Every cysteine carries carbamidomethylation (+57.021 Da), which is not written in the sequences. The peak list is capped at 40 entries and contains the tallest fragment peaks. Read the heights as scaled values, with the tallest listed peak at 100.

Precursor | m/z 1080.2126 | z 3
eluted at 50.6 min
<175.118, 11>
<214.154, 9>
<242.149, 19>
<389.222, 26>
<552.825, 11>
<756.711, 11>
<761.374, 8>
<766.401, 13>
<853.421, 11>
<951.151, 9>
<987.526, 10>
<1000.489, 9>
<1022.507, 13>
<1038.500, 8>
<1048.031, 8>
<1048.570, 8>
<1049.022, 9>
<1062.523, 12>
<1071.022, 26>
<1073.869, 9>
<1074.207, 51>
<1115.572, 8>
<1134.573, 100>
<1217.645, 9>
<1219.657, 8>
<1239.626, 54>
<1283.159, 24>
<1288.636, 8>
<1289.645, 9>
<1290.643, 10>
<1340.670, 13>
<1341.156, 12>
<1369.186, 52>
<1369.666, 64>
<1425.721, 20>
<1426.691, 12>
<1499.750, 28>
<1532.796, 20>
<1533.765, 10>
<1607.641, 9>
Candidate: QLFIGDSPIPQNYSVSASDDVRIEVGLYR - 90%
Monoisotopic mass: 3237.6306 Da
Mass error: -4.5 ppm
Intensity explained: 56%
Bonds covered: 10 of 28
Observed mass: 3237.616 Da
Stretches of unproven order: Q1-L2, P8-I9, P10-D19, V21-Y28
Assigned peaks: 175.12 is y(1)+, 552.83 is y(9)++, 1219.66 is y(10)+, 1134.57 is y(20)++, 1239.63 is y(22)++, 1283.16 is y(23)++, 1340.67 is y(24)++, 1369.19 is y(25)++, 1425.72 is y(26)++, 242.15 is b(2)+, 389.22 is b(3)+, 761.37 is b(7)+, 1532.80 is b(28)++, 214.15 is a(2)+, 1074.21 is parent-H2O+++

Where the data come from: Sample details: run type: standard. Fragmented using HCD. No biological sample was used; the peptides were synthesised.